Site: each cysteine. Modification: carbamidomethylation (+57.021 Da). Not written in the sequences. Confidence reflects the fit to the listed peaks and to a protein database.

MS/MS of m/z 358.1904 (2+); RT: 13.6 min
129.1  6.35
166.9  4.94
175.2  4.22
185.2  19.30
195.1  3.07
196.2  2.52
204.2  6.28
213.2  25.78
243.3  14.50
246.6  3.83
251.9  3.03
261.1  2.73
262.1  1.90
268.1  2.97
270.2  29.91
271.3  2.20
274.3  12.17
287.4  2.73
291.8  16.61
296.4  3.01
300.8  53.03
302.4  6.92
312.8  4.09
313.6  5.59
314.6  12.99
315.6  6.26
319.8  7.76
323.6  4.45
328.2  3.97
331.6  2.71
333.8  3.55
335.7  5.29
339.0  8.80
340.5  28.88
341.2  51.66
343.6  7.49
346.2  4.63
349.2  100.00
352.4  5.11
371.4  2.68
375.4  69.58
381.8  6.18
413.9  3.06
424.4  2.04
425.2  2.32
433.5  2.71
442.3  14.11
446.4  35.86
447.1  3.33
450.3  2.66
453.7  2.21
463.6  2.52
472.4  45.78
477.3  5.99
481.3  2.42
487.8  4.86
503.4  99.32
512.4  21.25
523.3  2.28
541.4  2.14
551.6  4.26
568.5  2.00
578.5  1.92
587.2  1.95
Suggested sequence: DPGATVR
Confidence: secure, 99%
Molecular formula: C29H50N10O11
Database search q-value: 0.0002
Interpreted peaks: [(349.2, "parent-H2O++"), (503.4, "y(5)+"), (375.4, "y(3)+"), (300.8, "y(6)++"), (341.2, "b(4)+"), (446.4, "y(4)+"), (270.2, "b(3)+"), (213.2, "b(2)+"), (185.2, "a(2)+"), (291.8, "y(6)-H2O++"), (243.3, "y(5)-H2O++"), (442.3, "b(5)+"), (274.3, "y(2)+"), (175.2, "y(1)+"), (195.1, "b(2)-H2O+"), (541.4, "b(6)+")]

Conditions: The biological source of the sample is Verticillium longisporum. Conditions of this sample: strain: Vl43; material: culture supernatant (exoproteome); medium: simulated xylem medium; time: 4 days in test medium after 4 days pre-culture. Enzyme: trypsin. Instrument and fragmentation method: LTQ Orbitrap Velos, CID. Low-resolution MS/MS; allow 0.5 m/z on fragment masses.